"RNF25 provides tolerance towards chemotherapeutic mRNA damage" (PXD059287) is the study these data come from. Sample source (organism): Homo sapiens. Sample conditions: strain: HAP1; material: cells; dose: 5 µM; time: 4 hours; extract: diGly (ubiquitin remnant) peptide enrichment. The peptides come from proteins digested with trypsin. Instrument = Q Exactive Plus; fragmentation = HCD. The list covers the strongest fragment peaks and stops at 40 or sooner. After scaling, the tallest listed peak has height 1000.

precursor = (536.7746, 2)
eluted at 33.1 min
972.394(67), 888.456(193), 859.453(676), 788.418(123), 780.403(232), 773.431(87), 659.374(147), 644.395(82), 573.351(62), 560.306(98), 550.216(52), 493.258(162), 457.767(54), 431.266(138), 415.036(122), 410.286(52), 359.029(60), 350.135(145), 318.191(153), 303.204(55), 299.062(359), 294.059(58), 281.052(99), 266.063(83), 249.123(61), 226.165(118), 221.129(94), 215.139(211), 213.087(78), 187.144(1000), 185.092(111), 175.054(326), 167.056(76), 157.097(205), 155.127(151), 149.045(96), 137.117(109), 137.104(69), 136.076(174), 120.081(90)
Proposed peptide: SPDEAYAIAK(+8)
Estimated confidence: almost certain, 99%
Mods: a heavy SILAC label on K10
Chemical formula: C41[13C]6H73N9[15N]2O17
Calculated mass: 1071.5328 Da
Intensity explained: 23%
Bonds covered: 7 of 9
Taxon: Homo sapiens
Precursor neutral mass: 1071.535 Da
Fragment assignments: 155.127 (y1) | 226.165 (y2) | 410.286 (y4) | 573.351 (y5) | 773.431 (y7) | 888.456 (y8) | 493.258 (y9++) | 185.092 (b2) | 137.117 (y1-H2O) | 157.097 (a2) | 136.076 (imm Y)